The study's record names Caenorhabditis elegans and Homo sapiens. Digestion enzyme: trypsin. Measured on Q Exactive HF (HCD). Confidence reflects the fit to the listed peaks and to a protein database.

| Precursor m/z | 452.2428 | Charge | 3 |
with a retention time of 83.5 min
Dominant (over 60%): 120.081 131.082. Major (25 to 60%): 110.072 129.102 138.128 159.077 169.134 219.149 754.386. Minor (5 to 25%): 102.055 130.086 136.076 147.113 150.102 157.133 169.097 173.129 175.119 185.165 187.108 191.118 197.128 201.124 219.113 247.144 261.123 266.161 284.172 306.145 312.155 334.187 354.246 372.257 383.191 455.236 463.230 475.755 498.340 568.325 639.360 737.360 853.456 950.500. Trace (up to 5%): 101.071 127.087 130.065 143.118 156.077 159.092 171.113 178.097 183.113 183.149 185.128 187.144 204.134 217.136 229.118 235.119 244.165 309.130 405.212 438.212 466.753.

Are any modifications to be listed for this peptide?
No modifications to list.

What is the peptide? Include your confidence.
SAFVPVDAIGNHK
Match probability: 99%

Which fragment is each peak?
immonium F = 120.08, a2 = 131.08, int(VP-28) = 169.13, immonium H = 110.07, b2 = 159.08, int(FV-28) = 219.15, y1-18 = 129.10, y7 = 754.39, y1 = 147.11, int(VP) = 197.13, y9(2+) = 475.76, b3 = 306.15, y1-17 = 130.09, y4 = 455.24, int(PVD) = 312.16, y2 = 284.17, y9 = 950.50, y8 = 853.46, int(PVDA) = 383.19, y6 = 639.36, y5 = 568.33, int(AI-28) = 157.13, y2-18 = 266.16, int(AF) = 219.11, int(AF-28) = 191.12, y7-17 = 737.36, int(FV) = 247.14, int(AI) = 185.13, int(IG) = 171.11, y4-17 = 438.21, b4 = 405.21, y9-18(2+) = 466.75, int(IG-28) = 143.12, int(GNH) = 309.13